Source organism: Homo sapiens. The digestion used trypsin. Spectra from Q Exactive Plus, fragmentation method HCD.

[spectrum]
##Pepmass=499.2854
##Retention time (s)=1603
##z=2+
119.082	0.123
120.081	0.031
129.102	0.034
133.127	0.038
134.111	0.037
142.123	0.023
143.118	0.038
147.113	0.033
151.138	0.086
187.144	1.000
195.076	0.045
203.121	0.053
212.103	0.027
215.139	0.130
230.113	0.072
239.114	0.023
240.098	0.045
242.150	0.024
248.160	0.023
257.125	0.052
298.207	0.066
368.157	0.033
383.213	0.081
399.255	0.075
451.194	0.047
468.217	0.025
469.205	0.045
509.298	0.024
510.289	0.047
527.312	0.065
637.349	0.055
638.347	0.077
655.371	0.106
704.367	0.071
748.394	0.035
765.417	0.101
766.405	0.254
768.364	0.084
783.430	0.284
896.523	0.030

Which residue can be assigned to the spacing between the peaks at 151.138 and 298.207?
A difference of 147.069 is observed; it matches phenylalanine (F), residue mass 147.068.

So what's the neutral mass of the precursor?
996.556 Da, found by subtracting 1.00728 from the m/z and multiplying the difference by 2.

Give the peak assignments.
151.14 (y1), 298.21 (y2), 399.26 (y3), 527.31 (y4), 655.37 (y5), 783.43 (y6), 215.14 (b2), 133.13 (y1-H2O), 134.11 (y1-NH3), 509.30 (y4-H2O), 510.29 (y4-NH3), 638.35 (y5-NH3), 765.42 (y6-H2O), 766.41 (y6-NH3), 383.21 (y6-H2O++), 187.14 (a2), 212.10 (internal QT-H2O), 230.11 (internal QT), 242.15 (internal LQ), 257.13 (internal QQ), 120.08 (Imm-F)

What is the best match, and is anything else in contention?
1) TLQQQTFK(+4)	firm

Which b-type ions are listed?
b2.

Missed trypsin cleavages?
No, none.